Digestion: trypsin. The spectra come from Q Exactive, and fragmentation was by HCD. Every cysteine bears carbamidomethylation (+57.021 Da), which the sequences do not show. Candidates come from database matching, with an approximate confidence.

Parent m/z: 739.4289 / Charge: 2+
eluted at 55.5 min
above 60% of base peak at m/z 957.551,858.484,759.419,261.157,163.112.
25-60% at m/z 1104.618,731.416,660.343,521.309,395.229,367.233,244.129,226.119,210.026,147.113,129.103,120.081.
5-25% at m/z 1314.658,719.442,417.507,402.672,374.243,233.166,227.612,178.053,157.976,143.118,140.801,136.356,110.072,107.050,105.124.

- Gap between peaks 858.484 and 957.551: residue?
  The spacing comes out at 99.067. That corresponds to valine (V), residue mass 99.068.

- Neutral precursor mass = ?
  It comes to 1476.843 Da, via (m/z − 1.00728) × 2.

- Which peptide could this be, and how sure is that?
  (-17.03)-QIGIQHVVVFINK
How sure: 99%

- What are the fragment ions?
  147.113 = y1 +K; 261.157 = y2 +N; 374.243 = y3 +I; 521.309 = y4 +F; 719.442 = y6 +VV; 395.229 = b4; 660.343 = b6 +QH; 759.419 = b7 +V; 858.484 = b8 +V; 957.551 = b9 +V; 1104.618 = b10 +F; 129.103 = y1-18; 244.129 = y2-17; 367.233 = a4; 731.416 = a7; 110.072 = imm. H; 120.081 = imm. F

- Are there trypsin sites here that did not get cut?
  There are none.

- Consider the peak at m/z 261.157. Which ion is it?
  The ion y2 gives the peak at m/z 261.157; it corresponds to the last 2 residues (NK), charge 1+.